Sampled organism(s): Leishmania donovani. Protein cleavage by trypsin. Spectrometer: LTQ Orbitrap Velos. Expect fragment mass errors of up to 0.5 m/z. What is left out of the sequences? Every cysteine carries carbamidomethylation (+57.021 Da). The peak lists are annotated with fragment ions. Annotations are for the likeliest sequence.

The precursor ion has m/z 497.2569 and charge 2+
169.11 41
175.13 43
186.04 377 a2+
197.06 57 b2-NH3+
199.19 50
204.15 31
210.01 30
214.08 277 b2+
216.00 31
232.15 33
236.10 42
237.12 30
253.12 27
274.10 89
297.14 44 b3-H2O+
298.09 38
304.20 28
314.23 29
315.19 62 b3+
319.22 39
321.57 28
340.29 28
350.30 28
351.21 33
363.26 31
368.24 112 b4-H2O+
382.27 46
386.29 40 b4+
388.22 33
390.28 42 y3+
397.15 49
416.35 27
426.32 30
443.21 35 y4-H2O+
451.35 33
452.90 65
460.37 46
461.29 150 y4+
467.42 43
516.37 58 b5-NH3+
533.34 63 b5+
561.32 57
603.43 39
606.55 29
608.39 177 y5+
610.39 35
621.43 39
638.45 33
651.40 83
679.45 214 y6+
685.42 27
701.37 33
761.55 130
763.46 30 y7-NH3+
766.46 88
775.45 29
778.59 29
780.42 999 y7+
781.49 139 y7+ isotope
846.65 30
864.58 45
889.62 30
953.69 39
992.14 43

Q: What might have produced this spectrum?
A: NVTAFAQDK
Reliability: 0.99